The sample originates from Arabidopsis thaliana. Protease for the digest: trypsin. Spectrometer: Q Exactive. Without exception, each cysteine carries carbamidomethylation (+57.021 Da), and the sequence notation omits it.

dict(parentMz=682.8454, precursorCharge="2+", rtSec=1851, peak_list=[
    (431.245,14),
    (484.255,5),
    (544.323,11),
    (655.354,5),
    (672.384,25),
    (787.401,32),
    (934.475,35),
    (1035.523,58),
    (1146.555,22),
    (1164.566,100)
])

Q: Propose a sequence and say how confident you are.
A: TVETFDQLQQR
Assignment confidence: confident

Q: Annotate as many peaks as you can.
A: y4 544.32; y5 672.38; y6 787.40; y7 934.48; y8 1035.52; y9 1164.57; y5-NH3 655.35; y9-H2O 1146.56

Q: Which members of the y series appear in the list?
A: y4, y5, y6, y7, y8 and y9.

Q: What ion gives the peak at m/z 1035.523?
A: m/z 1035.523 corresponds to y8, i.e. the last 8 residues (TFDQLQQR), charge 1+.

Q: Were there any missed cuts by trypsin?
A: It has none.